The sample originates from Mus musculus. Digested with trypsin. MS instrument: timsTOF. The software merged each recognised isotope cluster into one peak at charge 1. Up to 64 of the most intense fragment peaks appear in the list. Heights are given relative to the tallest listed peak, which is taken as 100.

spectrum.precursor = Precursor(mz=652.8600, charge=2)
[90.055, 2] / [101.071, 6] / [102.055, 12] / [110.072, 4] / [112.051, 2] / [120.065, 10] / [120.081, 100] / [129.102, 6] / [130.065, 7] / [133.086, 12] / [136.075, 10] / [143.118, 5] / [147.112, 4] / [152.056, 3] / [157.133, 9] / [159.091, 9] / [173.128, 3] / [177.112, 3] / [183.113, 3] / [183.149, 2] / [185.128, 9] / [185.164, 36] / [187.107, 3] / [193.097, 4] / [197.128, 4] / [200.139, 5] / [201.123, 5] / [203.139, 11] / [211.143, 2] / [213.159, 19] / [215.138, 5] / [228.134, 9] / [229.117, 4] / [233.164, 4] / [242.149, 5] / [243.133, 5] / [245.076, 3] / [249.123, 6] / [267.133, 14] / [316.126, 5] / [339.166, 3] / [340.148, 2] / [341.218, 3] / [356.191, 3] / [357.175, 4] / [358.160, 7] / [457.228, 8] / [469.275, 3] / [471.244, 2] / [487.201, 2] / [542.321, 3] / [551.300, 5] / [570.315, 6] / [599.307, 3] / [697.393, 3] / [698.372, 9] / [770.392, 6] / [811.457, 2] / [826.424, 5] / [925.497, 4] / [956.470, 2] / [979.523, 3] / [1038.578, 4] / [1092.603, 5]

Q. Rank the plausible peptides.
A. VLEDIQLNLFT
How sure: almost certain, 99%

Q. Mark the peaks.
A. immonium Q 101.071 | y1-18 102.055 | y1 120.065 | immonium F 120.081 | a2 185.164 | int LN-28 200.139 | int DI-28 201.123 | b2 213.159 | int LE-28 215.138 | int LN 228.134 | int DI 229.117 | int IQ 242.149 | int LE 243.133 | int ED 245.076 | y2-18 249.123 | y2 267.133 | int LED-18 340.148 | int LNL 341.218 | int QLN 356.191 | int DIQ 357.175 | int LED 358.160 | b4 457.228 | int IQLN 469.275 | int LEDI 471.244 | a5 542.321 | b5 570.315 | b6 698.372 | b7 811.457 | b8 925.497 | b9 1038.578

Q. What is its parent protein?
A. Bifunctional glutamate/proline--tRNA ligase (Eprs1, Q8CGC7), residues 1404 to 1414.